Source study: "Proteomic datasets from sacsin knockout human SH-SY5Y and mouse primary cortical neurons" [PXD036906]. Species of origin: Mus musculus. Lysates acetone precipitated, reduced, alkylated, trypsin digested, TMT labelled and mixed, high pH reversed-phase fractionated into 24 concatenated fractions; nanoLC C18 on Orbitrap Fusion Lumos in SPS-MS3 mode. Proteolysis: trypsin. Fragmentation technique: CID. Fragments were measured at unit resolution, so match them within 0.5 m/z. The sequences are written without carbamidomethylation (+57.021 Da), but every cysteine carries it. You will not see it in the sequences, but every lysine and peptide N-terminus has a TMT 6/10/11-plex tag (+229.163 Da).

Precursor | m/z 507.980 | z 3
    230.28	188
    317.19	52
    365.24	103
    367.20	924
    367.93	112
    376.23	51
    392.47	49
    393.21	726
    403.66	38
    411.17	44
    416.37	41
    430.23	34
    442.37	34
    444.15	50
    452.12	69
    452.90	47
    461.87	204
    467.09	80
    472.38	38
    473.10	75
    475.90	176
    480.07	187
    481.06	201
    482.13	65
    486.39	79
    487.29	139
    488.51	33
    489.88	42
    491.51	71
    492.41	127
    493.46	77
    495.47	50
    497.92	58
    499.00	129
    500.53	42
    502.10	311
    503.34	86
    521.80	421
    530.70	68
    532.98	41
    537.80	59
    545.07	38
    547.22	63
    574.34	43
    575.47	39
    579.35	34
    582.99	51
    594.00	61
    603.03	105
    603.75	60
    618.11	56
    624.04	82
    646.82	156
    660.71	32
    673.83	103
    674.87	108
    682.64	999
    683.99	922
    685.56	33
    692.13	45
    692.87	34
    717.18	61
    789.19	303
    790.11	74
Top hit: SYPPDKK, probability 0.99
Modified residues: only the fixed ones; Monoisotopic mass: 1520.9171 Da; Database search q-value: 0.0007; Protein's organism: Mus musculus; Precursor neutral mass: 1520.918 Da
Identified fragments:
mz,ion
367.20,y2 2+
521.80,y5 2+
502.10,precursor-H2O 3+
789.19,b5
480.07,b2
603.03,y6 2+
790.11,b5 iso1
452.12,a2
317.19,b1
376.23,y1